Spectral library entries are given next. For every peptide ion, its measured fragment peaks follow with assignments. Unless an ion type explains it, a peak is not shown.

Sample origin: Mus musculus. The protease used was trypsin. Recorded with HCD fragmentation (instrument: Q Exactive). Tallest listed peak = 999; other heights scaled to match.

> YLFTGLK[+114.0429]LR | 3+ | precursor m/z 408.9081
86.097 383 immonium L/I
120.081 447 immonium F
131.081 12 int TG-CO
136.075 999 immonium Y
143.118 19 int GL-CO
159.076 16 int TG
171.112 14 int GL
175.119 125 y1
221.128 176 int FT-CO
231.113 24 int FT-H2O
233.164 115 int LF-CO
249.122 60 int FT
249.159 426 a2
261.159 49 int LF
265.674 14 y3++
271.176 14 y2-NH3
277.154 119 b2
288.134 46 int FTG-H2O
288.202 184 y2
306.144 31 int FTG
322.216 34 y4++
350.727 21 y5++
392.244 25 y6-H2O++
401.252 51 y6++
413.249 14 int GLK[+114.0429]
465.777 36 y7-H2O++
474.788 19 y7++
513.316 13 y3-NH3
530.340 188 y3
582.287 12 b5
643.424 124 y4
700.445 325 y5
783.479 15 y6-H2O
801.492 209 y6
948.555 18 y7
Match probability: 99%

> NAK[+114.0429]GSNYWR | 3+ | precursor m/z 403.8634
87.056 999 a1
136.075 796 immonium Y
158.092 540 a2
159.092 167 immonium W
175.119 905 y1
186.087 174 b2
262.635 158 y3++
361.198 963 y2
411.200 68 b3-NH3
504.238 76 y7-NH3++
512.747 54 y7++
524.260 551 y3
621.269 82 y4-NH3
638.298 166 y4
725.333 160 y5
765.331 162 y6-NH3
782.357 479 y6
Match probability: 99%

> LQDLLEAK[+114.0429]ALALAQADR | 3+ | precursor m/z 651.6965
157.133 96 int AL-CO
175.119 329 y1
185.128 142 int AL
201.123 105 int DL-CO
216.096 30 int QD-CO
225.123 148 b2-NH3
229.118 153 int DL
242.149 318 b2
243.133 85 int LE
244.092 88 int QD
271.141 41 int AQA
313.189 29 int LAQ
314.180 129 int AK[+114.0429]
340.151 55 b3-NH3
342.202 127 int DLL
357.176 427 b3
361.183 113 y3
385.218 92 int AK[+114.0429]A
427.264 115 int K[+114.0429]AL
442.265 52 a4
443.223 41 int EAK[+114.0429]
453.231 41 b4-NH3
470.260 47 b4
471.247 61 int DLLE
472.214 36 y4-NH3
489.242 310 y4
498.302 116 int AK[+114.0429]AL
556.307 41 int LEAK[+114.0429]
560.278 705 y5
585.835 37 y10++
673.360 631 y6
712.395 43 b6
744.399 999 y7
856.462 53 y15++
857.480 541 y8
928.522 600 y9
1170.655 125 y10
1241.688 130 y11
1370.725 57 y12
Match probability: 99%

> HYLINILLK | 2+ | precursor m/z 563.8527
84.081 193 immonium K-NH3
86.097 999 immonium L/I
87.056 26 immonium N
110.071 553 immonium H
129.102 226 y1-H2O
130.086 89 y1-NH3
136.076 82 immonium Y
147.112 169 y1
199.180 237 int LI-CO
227.175 153 int LI
228.135 17 int IN
242.186 15 y2-H2O
260.197 88 y2
273.134 177 a2
301.129 196 b2
321.172 19 b5++
340.260 17 int ILL
341.218 49 int LIN
373.278 25 y3
377.715 21 b6++
396.202 54 b3-H2O
414.212 25 b3
454.301 64 int LINI
527.295 18 b4
641.343 157 b5
713.489 18 y6
726.426 17 a6
754.419 167 b6
826.578 100 y7
989.635 102 y8
Match probability: 99%